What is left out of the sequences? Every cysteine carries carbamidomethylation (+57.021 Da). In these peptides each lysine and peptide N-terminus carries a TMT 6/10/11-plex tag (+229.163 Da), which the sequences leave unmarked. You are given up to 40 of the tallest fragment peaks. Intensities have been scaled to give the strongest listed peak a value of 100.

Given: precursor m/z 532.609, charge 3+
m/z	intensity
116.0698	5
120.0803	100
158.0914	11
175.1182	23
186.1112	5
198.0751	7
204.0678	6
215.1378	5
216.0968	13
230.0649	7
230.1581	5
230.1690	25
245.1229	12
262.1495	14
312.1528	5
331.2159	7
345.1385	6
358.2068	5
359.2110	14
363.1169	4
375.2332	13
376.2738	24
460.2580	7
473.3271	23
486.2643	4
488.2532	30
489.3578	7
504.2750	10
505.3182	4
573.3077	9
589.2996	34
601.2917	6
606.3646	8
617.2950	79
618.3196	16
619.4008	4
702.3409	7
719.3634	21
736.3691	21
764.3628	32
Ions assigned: 120.0803 (imm F), 617.2950 (b3), 589.2996 (a3), 764.3628 (b4), 488.2532 (b2), 230.1690 (tag ion), 175.1182 (y1), 719.3634 (y6), 736.3691 (a4), 618.3196 (y5), 359.2110 (b1), 262.1495 (y2), 375.2332 (y3), 216.0968 (int. TN), 245.1229 (y2-17), 158.0914 (y1-17), 504.2750 (y4), 331.2159 (a1), 460.2580 (a2), 702.3409 (y6-17), 345.1385 (int. TNE), 601.2917 (y5-17), 215.1378 (int. LT), 358.2068 (y3-17), 486.2643 (y4-18)
Peptide call: EEEFLTNELSR, secure, 99%
Molecular formula: C66[13C]4H111N16[15N]O25; Calculated mass: 1594.8042 Da; Bond coverage: 10 of 10; Protein match: Coiled-coil domain-containing protein 6 (CCDC6, Q16204); Protein positions: 137-147; Organism: Homo sapiens; Order taken from the database: none

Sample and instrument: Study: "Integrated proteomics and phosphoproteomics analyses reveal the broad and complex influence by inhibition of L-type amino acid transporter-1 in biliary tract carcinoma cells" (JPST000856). Species of origin: Homo sapiens. Conditions of this sample: strain: KKU-213; material: biliary tract cancer cells; extract: whole proteome. Proteolytic enzyme: trypsin. Spectra were acquired on Q Exactive.